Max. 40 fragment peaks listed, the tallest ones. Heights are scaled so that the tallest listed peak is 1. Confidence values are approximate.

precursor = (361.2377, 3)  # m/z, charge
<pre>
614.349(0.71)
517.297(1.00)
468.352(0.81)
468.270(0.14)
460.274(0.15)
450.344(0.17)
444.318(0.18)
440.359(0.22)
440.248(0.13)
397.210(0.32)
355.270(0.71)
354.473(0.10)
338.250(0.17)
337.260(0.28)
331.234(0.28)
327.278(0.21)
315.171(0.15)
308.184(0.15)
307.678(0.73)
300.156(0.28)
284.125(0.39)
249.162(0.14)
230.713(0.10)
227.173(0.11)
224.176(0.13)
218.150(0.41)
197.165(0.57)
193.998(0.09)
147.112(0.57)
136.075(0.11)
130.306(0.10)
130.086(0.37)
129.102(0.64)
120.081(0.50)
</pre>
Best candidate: KIIIPEIQK (high, 95%)
PTMs: none; Elemental formula: C51H92N12O13; Theoretical neutral mass: 1080.6907 Da; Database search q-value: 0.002; Taxon: Mus musculus; Observed mass: 1080.691 Da; Peptide ends: one end was not made by the enzyme
Fragment assignments:
y4	517.297
b4	468.352
y5²⁺	307.678
b3	355.270
y5	614.349
y1-H2O	129.102
y1	147.112
y1-NH3	130.086
b3-H2O	337.260
a4	440.359
a3	327.278
b4-H2O	450.344
b2-H2O	224.176
int II	227.173

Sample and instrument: The sample is from Mus musculus. Protease for the digest: trypsin. Mass spectrometer Orbitrap Exploris 480, fragmentation HCD.